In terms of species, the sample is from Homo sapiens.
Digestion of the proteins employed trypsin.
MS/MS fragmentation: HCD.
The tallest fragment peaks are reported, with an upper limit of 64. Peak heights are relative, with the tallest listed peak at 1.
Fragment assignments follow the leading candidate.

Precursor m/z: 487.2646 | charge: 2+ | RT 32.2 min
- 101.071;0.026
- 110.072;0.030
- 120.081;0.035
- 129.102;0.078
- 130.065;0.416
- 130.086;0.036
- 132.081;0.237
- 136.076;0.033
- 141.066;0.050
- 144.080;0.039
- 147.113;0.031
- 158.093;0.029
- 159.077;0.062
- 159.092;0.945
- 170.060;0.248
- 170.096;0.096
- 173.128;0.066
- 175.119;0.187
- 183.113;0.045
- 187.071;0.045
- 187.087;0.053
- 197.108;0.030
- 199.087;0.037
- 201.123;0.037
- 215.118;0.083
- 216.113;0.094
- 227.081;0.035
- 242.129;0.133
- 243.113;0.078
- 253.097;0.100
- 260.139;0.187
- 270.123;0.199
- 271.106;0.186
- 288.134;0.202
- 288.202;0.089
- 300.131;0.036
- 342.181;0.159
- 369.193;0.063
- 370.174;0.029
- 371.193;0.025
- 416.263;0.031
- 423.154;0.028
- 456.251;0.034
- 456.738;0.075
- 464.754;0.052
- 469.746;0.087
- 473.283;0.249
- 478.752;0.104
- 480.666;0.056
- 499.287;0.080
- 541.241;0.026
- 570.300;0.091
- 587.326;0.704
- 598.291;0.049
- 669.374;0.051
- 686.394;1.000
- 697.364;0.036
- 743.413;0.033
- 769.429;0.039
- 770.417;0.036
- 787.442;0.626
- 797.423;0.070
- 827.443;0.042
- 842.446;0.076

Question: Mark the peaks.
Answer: {"y1+": 175.119, "y2+": 288.202, "y3+": 416.263, "y4+": 473.283, "y5+": 587.326, "y6+": 686.394, "y7+": 787.442, "b2+": 288.134, "y1-NH3+": 158.093, "y5-NH3+": 570.300, "y6-NH3+": 669.374, "y7-H2O+": 769.429, "y7-NH3+": 770.417, "b2-H2O+": 270.123, "b3-H2O+": 369.193, "b5-NH3+": 541.241, "a2+": 260.139, "parent-NH3++": 478.752, "int(TV-CO)": 173.128, "int(TV-H2O)": 183.113, "int(TV)": 201.123, "int(NGQ)": 300.131, "immonium Q": 101.071, "immonium W": 159.092}

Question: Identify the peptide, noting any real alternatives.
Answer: WTVNGQLR (99%)

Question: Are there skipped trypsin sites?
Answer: Zero.

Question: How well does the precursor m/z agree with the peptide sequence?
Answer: Theory gives m/z 487.2643; the error is then +0.5 ppm.

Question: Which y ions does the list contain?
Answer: y1, y2, y3, y4, y5, y6 and y7.